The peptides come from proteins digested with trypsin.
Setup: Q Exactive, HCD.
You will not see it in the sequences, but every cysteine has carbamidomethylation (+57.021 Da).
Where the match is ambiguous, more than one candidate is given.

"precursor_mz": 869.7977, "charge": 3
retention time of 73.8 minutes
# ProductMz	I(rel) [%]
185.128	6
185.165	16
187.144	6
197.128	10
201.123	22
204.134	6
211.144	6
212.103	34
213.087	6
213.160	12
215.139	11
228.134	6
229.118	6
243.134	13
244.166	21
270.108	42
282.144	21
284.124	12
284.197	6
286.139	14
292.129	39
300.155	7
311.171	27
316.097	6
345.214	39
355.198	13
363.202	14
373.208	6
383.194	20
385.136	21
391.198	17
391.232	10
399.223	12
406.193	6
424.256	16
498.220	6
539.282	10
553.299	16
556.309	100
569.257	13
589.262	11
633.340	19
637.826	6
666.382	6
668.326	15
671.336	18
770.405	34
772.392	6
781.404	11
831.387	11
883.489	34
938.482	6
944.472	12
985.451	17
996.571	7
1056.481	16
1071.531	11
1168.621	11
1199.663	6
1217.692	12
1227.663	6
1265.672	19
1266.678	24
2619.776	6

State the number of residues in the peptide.
Peptide length = 24 residues.

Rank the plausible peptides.
YDPNVLEIIGIDPGDIIVDPNPTK
Match confidence: 0.90

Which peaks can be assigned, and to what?
int(DPG) (270.108), int(IIG) (284.197), int(GID) (286.139), int(PNV) (311.171), y3 (345.214), int(GIDP) (383.194), int(DPGD) (385.136), int(IGID) (399.223), int(PNVL) (424.256), y5-NH3 (539.282), int(PNVLE) (553.299), y5 (556.309), b5 (589.262), y12 2+ (633.340), int(PNVLEI) (666.382), y6 (671.336), y7 (770.405), b7 (831.387), y8 (883.489), b8 (944.472), y9 (996.571), y11 (1168.621), a11 (1199.663), b11 (1227.663), y12 (1265.672), y12 M+1 (1266.678)

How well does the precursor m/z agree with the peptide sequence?
The mass error is +8.9 ppm, as the calculated m/z is 869.7899.

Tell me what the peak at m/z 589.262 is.
At m/z 589.262 the ion is b5, which denotes the first 5 residues (YDPNV), charge 1+.

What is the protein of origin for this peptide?
Cellulosomal-scaffolding protein A (cipA, Q06851, Acetivibrio thermocellus), residues 222 to 245.

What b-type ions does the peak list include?
b5, b7, b8 and b11.